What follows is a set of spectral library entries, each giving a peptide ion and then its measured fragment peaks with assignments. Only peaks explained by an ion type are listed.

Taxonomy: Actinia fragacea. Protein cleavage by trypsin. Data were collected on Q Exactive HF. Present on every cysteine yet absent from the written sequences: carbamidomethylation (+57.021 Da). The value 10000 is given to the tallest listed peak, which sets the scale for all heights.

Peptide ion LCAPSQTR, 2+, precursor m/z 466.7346
101.071 : 572 imm Q; 112.087 : 374 imm R-NH3; 133.043 : 1443 imm C(cam); 141.102 : 2642 AP-CO internal
158.092 : 391 y1-NH3; 169.097 : 2532 AP internal; 175.119 : 2529 y1; 204.080 : 1349 CA-CO internal
232.075 : 876 CA internal; 237.123 : 373 y4-H2O²⁺; 246.126 : 1273 a2; 274.121 : 3115 b2
294.658 : 1597 y5²⁺; 345.159 : 383 b3; 457.731 : 1232 prec-H2O²⁺; 491.250 : 1153 y4
570.297 : 263 y5-H2O; 571.283 : 469 y5-NH3; 588.308 : 10000 y5; 642.322 : 424 y6-NH3
659.345 : 9263 y6; 819.375 : 2339 y7
Conf.: very high, 99%

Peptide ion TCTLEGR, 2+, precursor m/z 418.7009
102.055 : 204 imm E; 133.043 : 425 imm C(cam); 158.092 : 488 y1-NH3; 175.119 : 1299 y1
187.144 : 387 TL-CO internal; 197.128 : 358 TL-H2O internal; 215.113 : 323 y2-NH3; 215.138 : 978 TL internal
232.140 : 2539 y2; 234.090 : 1337 a2; 237.637 : 238 y4²⁺; 243.133 : 316 LE internal
262.085 : 1816 b2; 279.154 : 403 y5-H2O²⁺; 344.156 : 355 y3-NH3; 345.121 : 228 b3-H2O
359.171 : 416 y6-H2O²⁺; 361.182 : 2299 y3; 363.132 : 281 b3; 368.175 : 443 y6²⁺
474.266 : 3062 y4; 557.303 : 372 y5-H2O; 558.288 : 239 y5-NH3; 575.313 : 10000 y5
718.320 : 207 y6-NH3; 735.343 : 1367 y6
Conf.: very high, 99%

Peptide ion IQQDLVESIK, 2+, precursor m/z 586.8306
101.071 : 2021 imm Q; 129.102 : 8683 y1-H2O; 130.086 : 2617 y1-NH3; 147.112 : 5929 y1
225.123 : 5004 b2-NH3; 242.149 : 6814 b2; 260.196 : 1573 y2; 347.227 : 3939 y3
357.176 : 2099 QDL internal; 468.207 : 1911 b4-NH3; 476.269 : 5040 y4; 521.280 : 5757 y9-H2O²⁺
575.338 : 3032 y5; 688.423 : 2657 y6; 803.449 : 4839 y7; 914.481 : 5051 y8-NH3
931.504 : 10000 y8; 1042.542 : 2409 y9-NH3
Conf.: very high, 99%